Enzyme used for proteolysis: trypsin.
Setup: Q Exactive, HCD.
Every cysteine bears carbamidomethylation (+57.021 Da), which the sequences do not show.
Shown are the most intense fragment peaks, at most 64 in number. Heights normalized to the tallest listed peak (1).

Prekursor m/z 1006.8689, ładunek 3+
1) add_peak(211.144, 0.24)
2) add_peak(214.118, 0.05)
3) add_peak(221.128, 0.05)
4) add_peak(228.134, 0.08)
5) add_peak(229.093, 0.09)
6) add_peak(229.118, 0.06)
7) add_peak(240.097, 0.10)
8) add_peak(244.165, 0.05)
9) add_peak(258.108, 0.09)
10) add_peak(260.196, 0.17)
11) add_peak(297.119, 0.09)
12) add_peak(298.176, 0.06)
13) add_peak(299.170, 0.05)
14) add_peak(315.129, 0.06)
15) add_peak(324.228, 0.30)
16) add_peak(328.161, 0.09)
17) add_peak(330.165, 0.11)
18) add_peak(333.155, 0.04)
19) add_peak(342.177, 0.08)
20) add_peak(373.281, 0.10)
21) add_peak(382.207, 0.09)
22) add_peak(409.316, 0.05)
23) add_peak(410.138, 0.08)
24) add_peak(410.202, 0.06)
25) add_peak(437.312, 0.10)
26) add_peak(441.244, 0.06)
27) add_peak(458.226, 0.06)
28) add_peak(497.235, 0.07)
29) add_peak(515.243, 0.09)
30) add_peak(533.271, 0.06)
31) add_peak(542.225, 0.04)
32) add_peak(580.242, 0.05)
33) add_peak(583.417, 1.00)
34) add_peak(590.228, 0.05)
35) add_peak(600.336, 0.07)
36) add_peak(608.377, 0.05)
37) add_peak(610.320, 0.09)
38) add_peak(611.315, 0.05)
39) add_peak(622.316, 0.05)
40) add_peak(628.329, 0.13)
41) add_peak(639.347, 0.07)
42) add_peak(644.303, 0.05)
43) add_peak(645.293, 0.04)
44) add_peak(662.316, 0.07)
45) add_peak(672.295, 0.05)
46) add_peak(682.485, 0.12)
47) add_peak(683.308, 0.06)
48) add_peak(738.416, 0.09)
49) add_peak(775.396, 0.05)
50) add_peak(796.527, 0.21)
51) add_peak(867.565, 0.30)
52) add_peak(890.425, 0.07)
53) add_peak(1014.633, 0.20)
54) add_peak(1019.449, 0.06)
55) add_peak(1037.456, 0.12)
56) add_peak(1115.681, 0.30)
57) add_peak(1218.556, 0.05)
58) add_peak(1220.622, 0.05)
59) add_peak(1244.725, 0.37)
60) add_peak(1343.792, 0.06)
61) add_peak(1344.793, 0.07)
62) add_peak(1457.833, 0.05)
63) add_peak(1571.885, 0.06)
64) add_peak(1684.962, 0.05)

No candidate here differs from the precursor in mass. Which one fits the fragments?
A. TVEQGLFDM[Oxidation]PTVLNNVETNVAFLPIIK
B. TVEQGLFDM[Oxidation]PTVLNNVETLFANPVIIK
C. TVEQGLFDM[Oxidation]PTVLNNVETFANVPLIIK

Answer: C
The number of matched b and y ions is 17 for A, 16 for B and 20 for C.

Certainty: 0.99
What each peak is: 583.417 y5; 1244.725 y11; 1115.681 y10; 867.565 y8; 324.228 internal-PLI; 211.144 internal-PL; 796.527 y7; 1014.633 y9; 260.196 y2; 628.329 b6; 1037.456 b9; 682.485 y6; 330.165 b3; 373.281 y3; 240.097 internal-EQ-18; 437.312 internal-PLII; 258.108 internal-EQ; 610.320 b6-18; 328.161 internal-NNV; 229.093 internal-NN; 515.243 b5; 297.119 internal-EQG-18; 382.207 internal-ANVP; 410.138 internal-FDM[Oxidation]; 228.134 internal-LN; 342.177 internal-LNN; 1344.793 y12 13C; 890.425 b8; 600.336 a6; 497.235 b5-18; 639.347 internal-PTVLNN; 458.226 b4; 1343.792 y12; 315.129 internal-EQG; 441.244 internal-VLNN; 229.118 internal-VE; 298.176 internal-PTV; 1571.885 y14; 1019.449 b9-18; 299.170 internal-QGL; 214.118 internal-NV; 1684.962 y15; 1457.833 y13; 775.396 b7; 333.155 internal-FAN